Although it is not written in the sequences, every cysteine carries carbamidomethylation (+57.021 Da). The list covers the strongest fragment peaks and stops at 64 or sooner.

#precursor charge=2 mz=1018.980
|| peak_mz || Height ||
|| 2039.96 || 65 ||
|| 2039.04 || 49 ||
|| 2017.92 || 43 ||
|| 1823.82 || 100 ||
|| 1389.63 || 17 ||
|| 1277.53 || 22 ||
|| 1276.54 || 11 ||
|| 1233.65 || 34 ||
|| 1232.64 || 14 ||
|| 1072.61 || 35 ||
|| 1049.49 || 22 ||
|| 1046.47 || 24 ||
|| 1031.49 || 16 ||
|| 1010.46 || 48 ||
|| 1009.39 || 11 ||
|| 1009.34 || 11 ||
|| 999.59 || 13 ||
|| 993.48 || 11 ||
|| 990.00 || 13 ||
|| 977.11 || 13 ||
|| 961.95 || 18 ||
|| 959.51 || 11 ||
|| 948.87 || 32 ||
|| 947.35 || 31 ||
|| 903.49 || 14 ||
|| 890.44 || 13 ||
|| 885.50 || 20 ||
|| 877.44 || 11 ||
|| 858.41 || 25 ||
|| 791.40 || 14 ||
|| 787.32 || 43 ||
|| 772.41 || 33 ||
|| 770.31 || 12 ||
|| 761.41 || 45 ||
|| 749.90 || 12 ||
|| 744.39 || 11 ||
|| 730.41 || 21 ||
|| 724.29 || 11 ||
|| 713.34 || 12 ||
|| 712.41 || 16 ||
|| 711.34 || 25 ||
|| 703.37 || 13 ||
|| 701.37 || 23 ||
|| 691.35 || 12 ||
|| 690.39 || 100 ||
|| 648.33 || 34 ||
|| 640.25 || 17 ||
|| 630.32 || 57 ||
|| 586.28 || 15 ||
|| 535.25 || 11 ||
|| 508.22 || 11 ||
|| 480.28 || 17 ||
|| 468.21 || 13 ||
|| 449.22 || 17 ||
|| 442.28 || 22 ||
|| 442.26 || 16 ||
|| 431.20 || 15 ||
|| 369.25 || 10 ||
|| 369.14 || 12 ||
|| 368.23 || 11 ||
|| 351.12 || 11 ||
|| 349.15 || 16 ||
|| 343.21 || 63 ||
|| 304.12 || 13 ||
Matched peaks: 480.28 (y4+) | 711.34 (y6+ +CA) | 858.41 (y7+ +F) | 1046.47 (y9+ +GM) | 1276.54 (y11+ +DD) | 1389.63 (y12+ +L) | 1823.82 (y16+) | 961.95 (y17++ +V) | 535.25 (b5+) | 648.33 (b6+ +L) | 761.41 (b7+ +L) | 630.32 (b6-H2O+) | 744.39 (b7-NH3+) | 1010.46 (precursor-NH3++)
Candidate: NVYASLLDDGMFCAGYLK
Confidence: almost certain
Modifications: only the fixed ones | Monoisotopic mass: 2035.9383 Da | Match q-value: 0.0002 | Source protein: trypsin (LOC113057136, A0A6P6L670) | Residues: 556-573 | Residues whose order the peaks leave open: Y3-S5, G10-M11, C13-A14, G15-K18

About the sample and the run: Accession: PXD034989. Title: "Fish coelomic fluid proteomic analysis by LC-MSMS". Digestion of the proteins employed trypsin. Instrument used: timsTOF Pro.